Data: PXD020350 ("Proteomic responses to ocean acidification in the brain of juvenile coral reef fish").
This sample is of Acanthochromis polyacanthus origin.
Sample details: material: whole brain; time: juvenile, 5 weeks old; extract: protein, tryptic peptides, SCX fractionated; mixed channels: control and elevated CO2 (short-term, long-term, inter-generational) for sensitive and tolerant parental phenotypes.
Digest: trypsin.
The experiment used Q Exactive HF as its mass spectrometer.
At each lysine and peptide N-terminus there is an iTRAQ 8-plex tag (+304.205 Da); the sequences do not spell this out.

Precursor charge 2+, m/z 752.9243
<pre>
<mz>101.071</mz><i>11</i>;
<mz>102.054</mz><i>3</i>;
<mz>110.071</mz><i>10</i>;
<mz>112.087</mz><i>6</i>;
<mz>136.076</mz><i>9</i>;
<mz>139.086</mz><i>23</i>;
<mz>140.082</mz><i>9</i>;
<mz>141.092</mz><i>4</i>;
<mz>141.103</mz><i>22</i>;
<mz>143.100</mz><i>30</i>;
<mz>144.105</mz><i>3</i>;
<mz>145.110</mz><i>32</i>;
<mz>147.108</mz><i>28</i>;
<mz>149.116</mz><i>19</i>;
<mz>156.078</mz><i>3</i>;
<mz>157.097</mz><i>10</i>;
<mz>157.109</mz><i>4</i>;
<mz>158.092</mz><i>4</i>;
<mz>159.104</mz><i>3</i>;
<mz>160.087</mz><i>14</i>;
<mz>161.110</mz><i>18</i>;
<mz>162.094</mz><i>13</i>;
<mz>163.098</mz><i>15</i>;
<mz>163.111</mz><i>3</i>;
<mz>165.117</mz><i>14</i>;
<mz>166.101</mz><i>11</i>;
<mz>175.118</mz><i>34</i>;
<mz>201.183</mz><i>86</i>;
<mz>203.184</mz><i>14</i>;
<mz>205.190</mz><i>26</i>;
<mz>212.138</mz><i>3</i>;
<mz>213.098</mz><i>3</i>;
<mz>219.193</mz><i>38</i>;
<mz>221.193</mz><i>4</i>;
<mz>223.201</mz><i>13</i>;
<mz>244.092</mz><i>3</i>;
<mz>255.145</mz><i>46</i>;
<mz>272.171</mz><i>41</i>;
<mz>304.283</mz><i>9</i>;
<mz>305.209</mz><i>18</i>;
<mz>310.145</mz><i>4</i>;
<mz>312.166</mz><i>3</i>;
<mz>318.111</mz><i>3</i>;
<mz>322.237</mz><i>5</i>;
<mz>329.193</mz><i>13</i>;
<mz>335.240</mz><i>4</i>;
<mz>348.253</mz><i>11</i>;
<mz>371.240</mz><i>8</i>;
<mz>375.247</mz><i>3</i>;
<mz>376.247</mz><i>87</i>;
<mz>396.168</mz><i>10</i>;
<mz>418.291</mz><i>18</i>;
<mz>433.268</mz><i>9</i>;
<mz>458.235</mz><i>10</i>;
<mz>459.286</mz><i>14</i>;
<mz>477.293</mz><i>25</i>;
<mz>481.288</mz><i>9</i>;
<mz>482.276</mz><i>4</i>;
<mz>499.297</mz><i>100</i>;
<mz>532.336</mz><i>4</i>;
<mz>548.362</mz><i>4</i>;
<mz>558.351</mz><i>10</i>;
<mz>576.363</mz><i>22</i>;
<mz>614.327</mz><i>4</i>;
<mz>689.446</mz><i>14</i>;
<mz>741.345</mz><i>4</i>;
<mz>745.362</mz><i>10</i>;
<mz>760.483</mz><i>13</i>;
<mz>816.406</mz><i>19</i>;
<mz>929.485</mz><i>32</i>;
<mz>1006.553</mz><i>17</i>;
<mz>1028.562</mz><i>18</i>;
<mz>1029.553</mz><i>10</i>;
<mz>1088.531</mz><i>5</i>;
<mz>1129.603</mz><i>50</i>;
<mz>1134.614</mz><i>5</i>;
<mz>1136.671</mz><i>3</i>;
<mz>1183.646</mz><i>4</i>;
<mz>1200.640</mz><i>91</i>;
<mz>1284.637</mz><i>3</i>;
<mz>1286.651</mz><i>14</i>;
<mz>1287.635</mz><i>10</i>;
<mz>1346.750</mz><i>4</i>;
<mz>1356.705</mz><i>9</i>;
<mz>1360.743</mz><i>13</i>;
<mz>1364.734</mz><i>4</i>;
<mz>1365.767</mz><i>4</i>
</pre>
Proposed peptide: ATVLAMDQVPR, probability 0.99
Chemical formula: C58[13C]7H113N18[15N]O19S; Monoisotopic mass: 1503.8386 Da; Matched intensity: 46%; Bonds covered: 10 of 10; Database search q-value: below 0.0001; Protein: NAD(P) transhydrogenase, mitochondrial (A0A3Q1H1D4); Precursor neutral mass: 1503.834 Da
Assigned peaks: {"y1+": 175.118, "y2+": 272.171, "y3+": 371.240, "y4+": 499.297, "y5+": 614.327, "y6+": 745.362, "y7+": 816.406, "y8+": 929.485, "y9+": 1028.562, "y10+": 1129.603, "b1+": 376.247, "b2+": 477.293, "b3+": 576.363, "b4+": 689.446, "b5+": 760.483, "b7+": 1006.553, "b8+": 1134.614, "y1-H2O+": 157.109, "y1-NH3+": 158.092, "y2-NH3+": 255.145, "y4-H2O+": 481.288, "y4-NH3+": 482.276, "b2-H2O+": 459.286, "b3-H2O+": 558.351, "a1+": 348.253, "a3+": 548.362, "int DQ": 244.092, "int AMD": 318.111, "imm. Q": 101.071, "imm. R-NH3": 112.087, "whole tag": 305.209}